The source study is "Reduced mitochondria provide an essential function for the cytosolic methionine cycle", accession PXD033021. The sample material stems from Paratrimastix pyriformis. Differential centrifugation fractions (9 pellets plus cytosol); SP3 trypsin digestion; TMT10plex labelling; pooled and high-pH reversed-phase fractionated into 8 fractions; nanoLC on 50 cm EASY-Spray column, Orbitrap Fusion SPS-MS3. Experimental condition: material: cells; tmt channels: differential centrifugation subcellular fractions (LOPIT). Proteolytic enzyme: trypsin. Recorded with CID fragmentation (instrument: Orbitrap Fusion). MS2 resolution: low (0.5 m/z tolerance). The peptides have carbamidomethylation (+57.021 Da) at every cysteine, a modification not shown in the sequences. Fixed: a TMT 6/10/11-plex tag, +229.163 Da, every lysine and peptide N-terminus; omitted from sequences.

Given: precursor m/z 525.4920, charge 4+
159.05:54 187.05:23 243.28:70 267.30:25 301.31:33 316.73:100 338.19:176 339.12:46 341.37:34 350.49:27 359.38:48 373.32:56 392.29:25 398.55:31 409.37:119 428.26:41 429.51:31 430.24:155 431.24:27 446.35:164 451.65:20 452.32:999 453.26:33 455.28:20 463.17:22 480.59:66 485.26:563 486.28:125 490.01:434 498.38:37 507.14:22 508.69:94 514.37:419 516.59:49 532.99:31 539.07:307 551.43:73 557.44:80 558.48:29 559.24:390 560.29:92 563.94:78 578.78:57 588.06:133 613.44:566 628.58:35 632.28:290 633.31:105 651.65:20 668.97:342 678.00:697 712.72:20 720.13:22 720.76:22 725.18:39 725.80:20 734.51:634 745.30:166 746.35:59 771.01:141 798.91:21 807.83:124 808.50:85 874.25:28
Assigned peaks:
mz,ion
338.19,y2 +YR
485.26,y3 +F
632.28,y4 +F
316.73,y4(2+)
498.38,y7(2+) +PD(+37.95)L
563.94,y8(2+) +M
613.44,y9(2+) +V
771.01,y11(2+) +WE
301.31,b1 +A
430.24,b2 +E
559.24,b3 +E
734.51,b10(2+)
807.83,b11(2+) +F
668.97,b9-H2O(2+) or y10-H2O(2+)
678.00,y10(2+) or b9(2+)
745.30,b4 or y5
159.05,imm(W)
431.24,b2+i
486.28,y3+i
560.29,b3+i
633.31,y4+i
Top hit: AEEWEVMPDLFFYR and a calcium ion in place of two protons (+37.947 Da), position not fixed by the fragments
Posterior probability: 90%
Neutral mass: 2097.939 Da